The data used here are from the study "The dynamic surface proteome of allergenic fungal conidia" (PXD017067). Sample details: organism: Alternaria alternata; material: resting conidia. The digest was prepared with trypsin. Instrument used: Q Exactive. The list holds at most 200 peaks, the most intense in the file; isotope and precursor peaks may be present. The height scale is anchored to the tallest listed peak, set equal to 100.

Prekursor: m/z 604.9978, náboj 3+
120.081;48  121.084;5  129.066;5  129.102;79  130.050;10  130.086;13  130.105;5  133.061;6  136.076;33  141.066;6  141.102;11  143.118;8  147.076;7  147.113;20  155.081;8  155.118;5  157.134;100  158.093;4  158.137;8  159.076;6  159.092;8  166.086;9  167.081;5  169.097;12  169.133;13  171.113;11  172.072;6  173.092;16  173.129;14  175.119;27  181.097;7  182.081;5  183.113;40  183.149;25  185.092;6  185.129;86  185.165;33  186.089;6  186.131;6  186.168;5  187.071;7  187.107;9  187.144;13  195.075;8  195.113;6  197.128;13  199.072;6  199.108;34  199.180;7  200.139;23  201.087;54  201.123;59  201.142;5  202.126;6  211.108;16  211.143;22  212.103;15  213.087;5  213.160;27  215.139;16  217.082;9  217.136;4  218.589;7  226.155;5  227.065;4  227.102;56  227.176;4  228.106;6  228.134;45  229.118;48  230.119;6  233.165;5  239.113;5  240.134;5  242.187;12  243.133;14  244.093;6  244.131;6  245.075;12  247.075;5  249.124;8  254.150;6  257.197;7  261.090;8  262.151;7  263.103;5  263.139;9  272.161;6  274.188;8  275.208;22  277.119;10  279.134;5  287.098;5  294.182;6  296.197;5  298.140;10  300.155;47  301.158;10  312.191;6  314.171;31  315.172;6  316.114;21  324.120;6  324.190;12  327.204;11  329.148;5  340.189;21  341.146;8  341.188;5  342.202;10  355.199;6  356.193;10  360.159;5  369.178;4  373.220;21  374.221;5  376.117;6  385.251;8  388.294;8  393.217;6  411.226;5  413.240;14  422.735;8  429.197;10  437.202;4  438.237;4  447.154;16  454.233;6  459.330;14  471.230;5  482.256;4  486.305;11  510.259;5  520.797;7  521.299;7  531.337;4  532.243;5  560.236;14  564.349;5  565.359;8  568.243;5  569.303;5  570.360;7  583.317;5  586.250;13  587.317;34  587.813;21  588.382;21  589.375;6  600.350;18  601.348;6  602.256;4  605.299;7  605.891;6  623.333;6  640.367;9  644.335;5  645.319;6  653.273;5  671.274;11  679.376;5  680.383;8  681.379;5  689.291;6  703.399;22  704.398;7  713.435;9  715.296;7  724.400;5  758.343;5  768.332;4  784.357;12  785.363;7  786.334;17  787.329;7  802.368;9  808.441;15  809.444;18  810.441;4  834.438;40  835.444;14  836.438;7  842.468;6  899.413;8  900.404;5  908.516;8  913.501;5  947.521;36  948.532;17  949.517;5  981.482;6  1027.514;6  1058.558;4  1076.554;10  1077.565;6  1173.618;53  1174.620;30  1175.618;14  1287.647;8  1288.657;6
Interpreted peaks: 147.113 (y(1)+), 275.208 (y(2)+), 388.294 (y(3)+), 459.330 (y(4)+), 703.399 (y(6)+), 834.438 (y(7)+), 947.521 (y(8)+), 1173.618 (y(10)+), 587.317 (y(10)++), 644.335 (y(11)++), 185.129 (b(2)+), 314.171 (b(3)+), 413.240 (b(4)+), 640.367 (b(6)+), 129.102 (y(1)-H2O+), 130.086 (y(1)-NH3+), 257.197 (y(2)-H2O+), 570.360 (y(5)-H2O+), 1058.558 (y(9)-H2O+), 157.134 (a(2)+), 300.155 (int(AEV)), 316.114 (int(DEA)), 324.190 (int(EVL-H2O)), 327.204 (int(VLN)), 340.189 (int(PEI)), 341.146 (int(NPE)), 342.202 (int(EVL)), 360.159 (int(IMD)), 376.117 (int(MDE)), 429.197 (int(DEAL)), 447.154 (int(MDEA)), 454.233 (int(LNPE)), 471.230 (int(PEIM)), 586.250 (int(PEIMD)), 715.296 (int(PEIMDE)), 130.105 (y(1)-H2O+ iso1), 158.137 (a(2)+ iso1), 186.131 (b(2)+ iso1), 301.158 (int(AEV) iso1), 315.172 (b(3)+ iso1), 587.813 (y(10)++ iso1), 704.398 (y(6)+ iso1), 835.444 (y(7)+ iso1), 948.532 (y(8)+ iso1), 1174.620 (y(10)+ iso1), 1175.618 (y(10)+ iso2)
Proposed peptide: LAEVLNPEIMDEALKK
Estimated confidence: 0.99
Alternatives: none
Calculated mass: 1811.9703 Da
Cleavage: one end was not made by the enzyme
Stretches of unproven order: L1-A2, P7-E8, D11-E12